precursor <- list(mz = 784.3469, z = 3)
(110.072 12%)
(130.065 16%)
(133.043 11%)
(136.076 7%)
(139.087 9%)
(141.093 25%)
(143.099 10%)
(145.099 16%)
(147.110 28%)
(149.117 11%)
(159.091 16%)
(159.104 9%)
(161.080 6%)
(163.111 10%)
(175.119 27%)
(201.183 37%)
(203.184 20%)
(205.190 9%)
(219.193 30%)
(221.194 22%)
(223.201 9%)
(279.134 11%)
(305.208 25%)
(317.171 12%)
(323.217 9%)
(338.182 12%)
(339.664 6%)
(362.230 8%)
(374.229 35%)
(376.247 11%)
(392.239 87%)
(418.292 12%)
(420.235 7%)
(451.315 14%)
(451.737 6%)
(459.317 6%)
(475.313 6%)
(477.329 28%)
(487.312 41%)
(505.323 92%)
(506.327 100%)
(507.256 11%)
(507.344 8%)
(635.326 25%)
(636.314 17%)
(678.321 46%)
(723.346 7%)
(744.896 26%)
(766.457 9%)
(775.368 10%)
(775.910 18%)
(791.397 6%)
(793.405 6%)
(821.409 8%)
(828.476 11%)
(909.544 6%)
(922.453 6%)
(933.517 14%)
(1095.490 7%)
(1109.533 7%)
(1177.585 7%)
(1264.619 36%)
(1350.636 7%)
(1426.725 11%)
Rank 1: [+304.2054]-SDQWTC[+57.0215]SSGSC[+57.0215]IPNEYR, probability 99%
Mods: an iTRAQ 8-plex tag on the N-terminus, carbamidomethylation on C6 and carbamidomethylation on C11
Molecular formula: C90[13C]7H147N28[15N]O35S2
Calculated mass: 2350.0261 Da
Precursor error: -3.1 ppm
Cleavages seen: 9 of 16
Source protein: Putative basement membrane-specific heparan sulfate proteoglycan core protein isoform X13 (C7M84_008384, A0A423T9T3)
Location: 157-173
Taxon: Penaeus vannamei
Measured neutral mass: 2350.019 Da
Order not fixed by the main ion series: D2-Q3, C6-S8, G9-C11, P13-E15
Matched peaks: 133.043 = imm C(cam) | 136.076 = imm Y | 159.091 = imm W | 161.080 = y2-NH3²⁺ | 175.119 = y1 | 338.182 = y2 | 339.664 = y5²⁺ | 392.239 = b1 | 635.326 = b3 | 678.321 = y5 | 791.397 = y6 | 821.409 = b4 | 922.453 = b5 | 1095.490 = y9

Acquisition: Sample origin: Penaeus vannamei. Recorded for this sample: material: hepatopancreas; treatment: white spot syndrome virus infection; time: 12 h post infection. The protease here was trypsin. The measurements were made on Q Exactive HF.